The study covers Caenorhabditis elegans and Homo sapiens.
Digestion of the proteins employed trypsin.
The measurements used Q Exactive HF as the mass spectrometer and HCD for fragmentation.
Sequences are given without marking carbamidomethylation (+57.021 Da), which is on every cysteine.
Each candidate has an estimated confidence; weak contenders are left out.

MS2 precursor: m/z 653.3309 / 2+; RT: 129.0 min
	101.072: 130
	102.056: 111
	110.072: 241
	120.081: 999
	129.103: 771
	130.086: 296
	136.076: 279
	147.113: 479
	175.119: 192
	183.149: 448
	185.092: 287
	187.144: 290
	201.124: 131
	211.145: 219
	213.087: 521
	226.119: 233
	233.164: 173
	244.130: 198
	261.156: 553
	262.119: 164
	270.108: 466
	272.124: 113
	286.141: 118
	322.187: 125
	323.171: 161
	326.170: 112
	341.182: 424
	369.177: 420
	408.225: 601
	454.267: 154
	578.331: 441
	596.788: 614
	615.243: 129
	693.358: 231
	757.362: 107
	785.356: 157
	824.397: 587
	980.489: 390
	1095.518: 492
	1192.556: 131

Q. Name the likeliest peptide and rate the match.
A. LPDGVMDGIFNK, 0.99

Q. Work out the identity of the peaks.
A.
ion	m/z
immonium F	120.081
y1-H2O	129.103
y1-NH3	130.086
y1	147.113
a2	183.149
PD-CO internal	185.092
b2	211.145
PD internal	213.087
y2-NH3	244.130
y2	261.156
FN internal	262.119
PDG internal	270.108
DGV internal	272.124
DGI internal	286.141
b3	326.170
PDGV internal	369.177
y3	408.225
y5	578.331
y11(2+)	596.788
PDGVMD internal	615.243
y6	693.358
b8	785.356
y7	824.397
y9	980.489
y10	1095.518